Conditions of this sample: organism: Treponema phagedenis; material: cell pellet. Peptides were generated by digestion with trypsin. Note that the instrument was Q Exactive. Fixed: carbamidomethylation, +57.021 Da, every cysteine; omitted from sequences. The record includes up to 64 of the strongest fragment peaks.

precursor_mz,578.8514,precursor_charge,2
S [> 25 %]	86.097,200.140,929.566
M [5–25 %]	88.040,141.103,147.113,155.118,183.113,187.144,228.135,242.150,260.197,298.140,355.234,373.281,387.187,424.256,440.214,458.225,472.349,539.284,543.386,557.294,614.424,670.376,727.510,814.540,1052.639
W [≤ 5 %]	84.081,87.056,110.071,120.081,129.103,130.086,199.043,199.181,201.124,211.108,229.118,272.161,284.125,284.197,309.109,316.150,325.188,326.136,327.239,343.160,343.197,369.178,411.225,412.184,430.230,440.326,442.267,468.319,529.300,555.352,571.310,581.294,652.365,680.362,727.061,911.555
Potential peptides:
1) NIDSIAAVLIK, 0.99
Chemical formula: C52H93N13O16 | Calculated mass: 1155.6863 Da | Precursor error: +1.7 ppm | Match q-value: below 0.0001 | Protein match: Probable tRNA sulfurtransferase (thiI, A0A0B7H0W8) | Protein positions: 84-94 | Neutral mass: 1155.688 Da
Peak identities:
mz,ion
200.14,a(2)
86.10,imm L/I
929.57,y(9)
183.11,internal SI-H2O
614.42,y(6)
228.14,b(2)
814.54,y(8)
373.28,y(3)
88.04,imm D
355.23,internal IAAV
147.11,y(1)
543.39,y(5)
242.15,internal AAV
472.35,y(4)
260.20,y(2)
387.19,internal DSIA
727.51,y(7)
298.14,internal IDS-H2O
129.10,y(1)-H2O
211.11,b(2)-NH3
130.09,y(1)-NH3
84.08,imm K-NH3
87.06,a(1)
284.20,internal AVL
343.20,internal SIAA
316.15,internal IDS
343.16,b(3)
201.12,internal SI
412.18,b(4)-H2O
326.14,b(3)-NH3
272.16,internal SIA
911.56,y(9)-H2O
229.12,internal ID